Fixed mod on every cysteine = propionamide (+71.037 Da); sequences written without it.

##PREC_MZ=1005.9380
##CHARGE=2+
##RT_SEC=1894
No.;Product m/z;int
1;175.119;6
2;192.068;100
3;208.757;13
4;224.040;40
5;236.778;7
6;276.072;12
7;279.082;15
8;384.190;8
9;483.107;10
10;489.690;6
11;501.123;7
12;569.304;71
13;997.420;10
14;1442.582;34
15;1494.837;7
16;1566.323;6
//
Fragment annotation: 175.12 (y1); 569.30 (y5); 997.42 (b10); 1442.58 (b13); 384.19 (y3-NH3)
First choice: NGSFGGTFNDCRDPAPER 0.60; other 0.40

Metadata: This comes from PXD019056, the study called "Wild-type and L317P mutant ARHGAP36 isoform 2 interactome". Sample species: Mus musculus. Experimental condition: strain: NIH-3T3; material: fibroblast cells; treatment: retroviral transduction of ARHGAP36-LAP; time: 24 hours after transduction; medium: DMEM with 10% calf serum; extract: LAP tandem affinity purification (anti-GFP and S-protein beads), on-bead digest. Digestion enzyme: trypsin.